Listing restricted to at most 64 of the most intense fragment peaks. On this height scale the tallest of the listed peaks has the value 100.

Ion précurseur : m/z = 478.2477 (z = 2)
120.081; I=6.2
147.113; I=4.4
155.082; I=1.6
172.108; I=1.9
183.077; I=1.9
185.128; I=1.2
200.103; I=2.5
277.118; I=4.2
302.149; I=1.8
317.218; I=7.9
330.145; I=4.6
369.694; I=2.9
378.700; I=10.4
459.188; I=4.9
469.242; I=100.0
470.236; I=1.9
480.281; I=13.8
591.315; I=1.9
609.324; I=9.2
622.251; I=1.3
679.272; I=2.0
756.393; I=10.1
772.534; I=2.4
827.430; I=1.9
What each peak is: 147.11 -> y1 +K, 317.22 -> y3 +GI, 480.28 -> y4 +Y, 609.32 -> y5 +E, 756.39 -> y6 +F, 378.70 -> y6 2+, 827.43 -> y7 +A, 200.10 -> b2 +QA, 591.32 -> y5-H2O, 369.69 -> y6-H2O 2+, 183.08 -> b2-NH3, 330.15 -> b3-NH3, 459.19 -> b4-NH3, 622.25 -> b5-NH3, 679.27 -> b6-NH3, 172.11 -> a2, 469.24 -> parent-H2O 2+, 277.12 -> int. FE, 120.08 -> F immonium
Top hit: QAFEYGIK
Match confidence: almost certain, 99%
Competing matches: none
Cleavages seen: 6 of 7 | Precursor neutral mass: 954.481 Da

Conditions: Conditions of this sample: run type: standard. Ion dissociation was performed by HCD. Sample: chemically synthesised peptides.